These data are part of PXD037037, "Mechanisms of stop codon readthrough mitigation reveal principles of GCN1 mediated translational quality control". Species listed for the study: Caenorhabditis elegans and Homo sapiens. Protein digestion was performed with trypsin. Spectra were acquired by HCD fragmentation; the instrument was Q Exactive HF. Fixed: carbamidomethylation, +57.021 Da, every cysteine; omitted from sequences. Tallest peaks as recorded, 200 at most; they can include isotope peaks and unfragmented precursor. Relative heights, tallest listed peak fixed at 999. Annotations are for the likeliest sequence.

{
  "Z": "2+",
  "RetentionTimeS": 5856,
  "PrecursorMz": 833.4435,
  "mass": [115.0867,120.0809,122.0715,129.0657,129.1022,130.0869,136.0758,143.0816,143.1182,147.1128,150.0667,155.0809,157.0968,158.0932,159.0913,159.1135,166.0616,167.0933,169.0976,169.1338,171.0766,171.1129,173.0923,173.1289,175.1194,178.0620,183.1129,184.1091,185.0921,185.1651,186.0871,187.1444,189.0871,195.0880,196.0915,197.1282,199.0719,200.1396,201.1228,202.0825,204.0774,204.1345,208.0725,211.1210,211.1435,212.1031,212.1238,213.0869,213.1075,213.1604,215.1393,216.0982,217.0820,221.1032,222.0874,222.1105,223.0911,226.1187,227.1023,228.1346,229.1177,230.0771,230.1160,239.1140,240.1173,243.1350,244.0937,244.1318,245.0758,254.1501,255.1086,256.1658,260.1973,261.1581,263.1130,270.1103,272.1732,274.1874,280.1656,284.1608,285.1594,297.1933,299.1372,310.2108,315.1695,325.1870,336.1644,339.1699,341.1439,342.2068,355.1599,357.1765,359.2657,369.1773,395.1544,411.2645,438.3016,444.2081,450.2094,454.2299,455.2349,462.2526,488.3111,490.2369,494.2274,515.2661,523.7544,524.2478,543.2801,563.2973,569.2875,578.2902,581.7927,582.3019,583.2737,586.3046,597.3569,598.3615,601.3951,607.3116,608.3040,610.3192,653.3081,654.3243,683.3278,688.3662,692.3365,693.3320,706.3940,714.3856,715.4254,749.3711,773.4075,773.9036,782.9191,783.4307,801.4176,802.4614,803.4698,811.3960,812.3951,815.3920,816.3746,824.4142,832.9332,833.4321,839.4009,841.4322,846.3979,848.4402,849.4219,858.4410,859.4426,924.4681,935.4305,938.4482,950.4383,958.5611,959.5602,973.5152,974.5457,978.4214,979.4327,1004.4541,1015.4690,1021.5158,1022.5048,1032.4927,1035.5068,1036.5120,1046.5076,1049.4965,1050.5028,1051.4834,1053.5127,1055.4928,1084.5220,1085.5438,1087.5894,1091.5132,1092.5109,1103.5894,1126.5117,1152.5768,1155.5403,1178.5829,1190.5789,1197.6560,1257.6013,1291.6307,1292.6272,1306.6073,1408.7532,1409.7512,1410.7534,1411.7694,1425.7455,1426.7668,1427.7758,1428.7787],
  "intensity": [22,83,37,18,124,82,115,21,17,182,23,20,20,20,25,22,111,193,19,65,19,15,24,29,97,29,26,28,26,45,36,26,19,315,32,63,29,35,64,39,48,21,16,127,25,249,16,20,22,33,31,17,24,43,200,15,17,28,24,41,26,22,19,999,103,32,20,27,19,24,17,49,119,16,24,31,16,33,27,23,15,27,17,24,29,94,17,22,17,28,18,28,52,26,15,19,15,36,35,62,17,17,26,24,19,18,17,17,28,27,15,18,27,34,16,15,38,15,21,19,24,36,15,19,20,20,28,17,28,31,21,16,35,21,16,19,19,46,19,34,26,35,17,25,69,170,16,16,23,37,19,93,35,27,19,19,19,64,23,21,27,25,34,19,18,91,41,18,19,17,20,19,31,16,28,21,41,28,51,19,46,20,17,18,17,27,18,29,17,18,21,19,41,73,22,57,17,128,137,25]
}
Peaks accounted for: no assignments
Best hit: no confident match
Precursor neutral mass: 1664.872 Da